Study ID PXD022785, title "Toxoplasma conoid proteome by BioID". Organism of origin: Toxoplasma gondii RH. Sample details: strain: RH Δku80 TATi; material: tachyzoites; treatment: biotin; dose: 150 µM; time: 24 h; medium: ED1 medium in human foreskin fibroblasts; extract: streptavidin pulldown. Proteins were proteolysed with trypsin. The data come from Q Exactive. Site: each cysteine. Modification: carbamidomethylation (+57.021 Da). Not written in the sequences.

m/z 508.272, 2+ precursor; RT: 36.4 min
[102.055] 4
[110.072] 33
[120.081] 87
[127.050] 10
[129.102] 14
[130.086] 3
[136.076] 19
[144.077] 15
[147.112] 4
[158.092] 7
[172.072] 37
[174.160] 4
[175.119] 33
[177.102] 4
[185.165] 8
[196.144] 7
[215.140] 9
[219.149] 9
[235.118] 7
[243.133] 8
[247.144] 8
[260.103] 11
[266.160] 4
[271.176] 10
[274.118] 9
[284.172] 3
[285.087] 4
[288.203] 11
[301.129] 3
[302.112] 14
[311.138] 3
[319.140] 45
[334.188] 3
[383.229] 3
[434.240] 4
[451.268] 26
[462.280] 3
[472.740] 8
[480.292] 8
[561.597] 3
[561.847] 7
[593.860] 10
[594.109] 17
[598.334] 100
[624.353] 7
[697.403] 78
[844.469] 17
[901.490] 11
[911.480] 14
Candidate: NGFVFYLR [99%]
Mods: none
Formula: C50H70N12O11
Calculated monoisotopic mass: 1014.5287 Da
Explained intensity: 70%
Cleavages seen: 7 of 7
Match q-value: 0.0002
Source protein: Uncharacterized protein (BN1205_038970, B9PXV0)
Neutral mass: 1014.529 Da
Residues the ladder does not order: none
Explained peaks:
imm(F): 120.081
imm(Y): 136.076
a2: 144.077
y1-NH3: 158.092
b2: 172.072
y1: 175.119
int. FV-CO: 219.149
int. FV: 247.144
y2-NH3: 271.176
y2: 288.203
b3-H2O: 301.129
b3-NH3: 302.112
int. FY: 311.138
b3: 319.140
y3-NH3: 434.240
y3: 451.268
y4: 598.334
y5: 697.403
y6: 844.469
y7: 901.490